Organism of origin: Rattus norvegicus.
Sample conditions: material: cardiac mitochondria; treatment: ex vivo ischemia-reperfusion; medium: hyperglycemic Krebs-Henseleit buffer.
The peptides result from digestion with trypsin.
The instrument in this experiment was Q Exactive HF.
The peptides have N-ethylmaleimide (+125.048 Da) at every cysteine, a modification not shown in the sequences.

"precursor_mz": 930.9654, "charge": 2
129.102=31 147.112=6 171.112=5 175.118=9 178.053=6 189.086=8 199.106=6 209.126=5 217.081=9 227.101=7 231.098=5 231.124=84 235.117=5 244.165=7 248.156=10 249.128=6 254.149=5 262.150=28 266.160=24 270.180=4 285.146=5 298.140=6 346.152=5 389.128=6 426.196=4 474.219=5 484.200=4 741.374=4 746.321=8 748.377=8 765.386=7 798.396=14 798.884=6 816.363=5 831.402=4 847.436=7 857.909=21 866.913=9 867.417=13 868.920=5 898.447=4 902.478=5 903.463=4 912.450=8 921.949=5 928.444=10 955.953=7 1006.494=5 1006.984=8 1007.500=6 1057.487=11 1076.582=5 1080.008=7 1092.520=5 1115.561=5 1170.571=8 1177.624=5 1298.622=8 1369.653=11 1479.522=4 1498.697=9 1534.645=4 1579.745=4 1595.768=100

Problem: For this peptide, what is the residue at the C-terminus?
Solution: Arginine (R)

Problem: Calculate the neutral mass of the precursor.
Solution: Mass (neutral) 1859.916 Da, computed as (m/z − 1.00728) × 2.

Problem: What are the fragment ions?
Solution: 175.118 y1 +R, 262.150 y2 +S, 765.386 y6, 928.444 y7 +Y, 1057.487 y8 +E, 1170.571 y9 +L, 1298.622 y10 +Q, 1369.653 y11 +A, 1498.697 y12 +E, 1595.768 y13 +P, 798.396 y13(2+), 866.913 y14(2+) +H, 266.160 b2 +KH, 857.909 y14-H2O(2+), 921.949 p-H2O(2+), 199.106 internal PE-CO, 227.101 internal PE, 235.117 internal HP, 298.140 internal PEA, 426.196 internal PEAQ, 867.417 y14(2+) 13C

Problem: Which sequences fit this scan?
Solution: KHPEAQLEYFIQDSR
How sure: secure

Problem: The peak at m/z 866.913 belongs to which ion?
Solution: m/z 866.913 is assigned as y14(2+), that is, the last 14 residues (HPEAQLEYFIQDSR), charge 2+.

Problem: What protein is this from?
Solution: Acyl-CoA synthetase family member 3 (Acsf3, D3ZUX7), residues 211 to 225.